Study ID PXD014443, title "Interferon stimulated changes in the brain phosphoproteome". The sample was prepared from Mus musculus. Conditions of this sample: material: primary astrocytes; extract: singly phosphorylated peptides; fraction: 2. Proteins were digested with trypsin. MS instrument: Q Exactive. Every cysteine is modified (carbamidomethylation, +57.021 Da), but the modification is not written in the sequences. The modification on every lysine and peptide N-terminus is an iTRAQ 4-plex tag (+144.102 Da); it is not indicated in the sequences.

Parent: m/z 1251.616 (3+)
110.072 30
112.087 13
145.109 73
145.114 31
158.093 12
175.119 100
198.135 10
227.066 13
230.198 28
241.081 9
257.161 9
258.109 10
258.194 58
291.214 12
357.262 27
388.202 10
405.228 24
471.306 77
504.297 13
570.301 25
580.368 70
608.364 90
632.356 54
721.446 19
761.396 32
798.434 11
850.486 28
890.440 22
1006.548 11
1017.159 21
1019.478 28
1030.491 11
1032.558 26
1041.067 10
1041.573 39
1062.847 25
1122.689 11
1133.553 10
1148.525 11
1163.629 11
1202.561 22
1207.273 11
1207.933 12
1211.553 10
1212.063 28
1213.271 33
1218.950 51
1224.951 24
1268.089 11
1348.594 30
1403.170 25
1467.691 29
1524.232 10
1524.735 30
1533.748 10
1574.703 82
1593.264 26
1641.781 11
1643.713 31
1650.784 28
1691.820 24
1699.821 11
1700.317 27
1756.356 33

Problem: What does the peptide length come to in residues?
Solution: It has 28 residues.

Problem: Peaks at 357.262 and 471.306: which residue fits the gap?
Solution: The peaks are 114.044 apart, matching asparagine (N) with residue mass 114.043.

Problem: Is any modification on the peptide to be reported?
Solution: Yes, namely phosphorylation on S15.

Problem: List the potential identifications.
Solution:
1. IVNHLEKESQEFLRS[Phospho]PEAEEEEEQVMVR [90%]

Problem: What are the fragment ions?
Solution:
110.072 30 imm H
112.087 13 imm R-NH3
145.109 73 whole tag
145.114 31 unassigned
158.093 12 y1-NH3
175.119 100 y1
198.135 10 unassigned
227.066 13 unassigned
230.198 28 a1
241.081 9 unassigned
257.161 9 y2-NH3
258.109 10 internal QE
258.194 58 b1
291.214 12 unassigned
357.262 27 b2
388.202 10 y3-NH3
405.228 24 y3
471.306 77 b3
504.297 13 y4
570.301 25 unassigned
580.368 70 a4
608.364 90 b4
632.356 54 y5
721.446 19 b5
761.396 32 y6
798.434 11 b11++
850.486 28 b6
890.440 22 y7
1006.548 11 unassigned
1017.159 21 unassigned
1019.478 28 y8
1030.491 11 y17-H3PO4++
1032.558 26 unassigned
1041.067 10 b15-H3PO4++
1041.573 39 unassigned
1062.847 25 unassigned
1122.689 11 b7
1133.553 10 unassigned
1148.525 11 y9
1163.629 11 unassigned
1202.561 22 y20-H3PO4++
1207.273 11 unassigned
1207.933 12 unassigned
1211.553 10 unassigned
1212.063 28 unassigned
1213.271 33 unassigned
1218.950 51 prec-H3PO4+++
1224.951 24 unassigned
1268.089 11 unassigned
1348.594 30 y11
1403.170 25 y22-H3PO4++
1467.691 29 y23-H3PO4++
1524.232 10 y24-H3PO4++
1524.735 30 y24-H3PO4++ iso1
1533.748 10 unassigned
1574.703 82 y13
1593.264 26 unassigned
1641.781 11 unassigned
1643.713 31 y14-H3PO4
1650.784 28 unassigned
1691.820 24 unassigned
1699.821 11 unassigned
1700.317 27 unassigned
1756.356 33 unassigned

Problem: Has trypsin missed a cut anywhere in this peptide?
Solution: The chain stayed uncut after K7 and R14, which makes 2.